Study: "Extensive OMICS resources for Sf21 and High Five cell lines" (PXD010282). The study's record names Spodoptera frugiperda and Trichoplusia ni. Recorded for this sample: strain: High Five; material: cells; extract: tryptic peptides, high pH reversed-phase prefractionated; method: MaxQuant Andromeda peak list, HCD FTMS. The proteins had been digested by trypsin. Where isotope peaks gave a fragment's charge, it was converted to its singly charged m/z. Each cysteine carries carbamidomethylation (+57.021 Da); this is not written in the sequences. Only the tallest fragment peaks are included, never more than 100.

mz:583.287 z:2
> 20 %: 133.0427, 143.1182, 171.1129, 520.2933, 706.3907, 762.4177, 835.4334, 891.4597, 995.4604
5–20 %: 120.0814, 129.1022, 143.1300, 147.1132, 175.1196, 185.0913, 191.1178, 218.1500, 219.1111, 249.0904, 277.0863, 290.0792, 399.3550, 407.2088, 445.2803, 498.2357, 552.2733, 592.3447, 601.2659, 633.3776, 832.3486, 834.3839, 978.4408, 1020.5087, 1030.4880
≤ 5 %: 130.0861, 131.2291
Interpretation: AVCENFNLAK
Confidence: almost certain
Chemical formula: C50H80N14O16S
Monoisotopic mass: 1164.5597 Da
Intensity explained: 65%
Order taken from the database: A1-V2, N7-L8
Fragment ions:
- imm. F, 120.0814
- y1-H2O, 129.1022
- y1-NH3, 130.0861
- imm. C(cam), 133.0427
- a2, 143.1182
- y1, 147.1132
- b2, 171.1129
- y2, 218.1500
- internal CE, 290.0792
- y4, 445.2803
- y8(2+), 498.2357
- y5, 592.3447
- y6, 706.3907
- y7, 835.4334
- y8-NH3, 978.4408
- y8, 995.4604